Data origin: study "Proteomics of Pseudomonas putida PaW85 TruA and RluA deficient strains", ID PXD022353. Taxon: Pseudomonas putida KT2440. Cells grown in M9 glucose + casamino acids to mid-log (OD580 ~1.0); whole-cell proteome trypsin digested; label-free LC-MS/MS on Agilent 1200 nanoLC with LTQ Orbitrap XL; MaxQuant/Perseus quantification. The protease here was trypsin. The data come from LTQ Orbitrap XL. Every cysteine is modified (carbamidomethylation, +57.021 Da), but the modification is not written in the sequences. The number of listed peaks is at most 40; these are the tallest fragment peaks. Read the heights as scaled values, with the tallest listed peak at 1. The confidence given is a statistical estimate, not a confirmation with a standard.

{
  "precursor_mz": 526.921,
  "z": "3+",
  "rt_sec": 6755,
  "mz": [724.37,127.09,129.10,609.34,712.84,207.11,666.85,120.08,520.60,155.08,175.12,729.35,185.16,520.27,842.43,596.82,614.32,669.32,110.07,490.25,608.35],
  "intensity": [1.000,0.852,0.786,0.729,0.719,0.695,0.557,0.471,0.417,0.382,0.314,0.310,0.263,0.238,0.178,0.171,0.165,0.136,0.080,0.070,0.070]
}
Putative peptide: GPSTQEHLDYYLR
Reliability: firm, 99%
Lower-ranked matches: none in contention
Explained intensity: 37%; Backbone bonds with an ion: 7 of 12; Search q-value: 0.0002
Fragment assignments: y1+ = 175.12, y4+ = 614.32, y5+ = 729.35, y6+ = 842.43, y7++ = 490.25, y10++ = 669.32, y11++ = 712.84, b2+ = 155.08, a2+ = 127.09, imm(H) = 110.07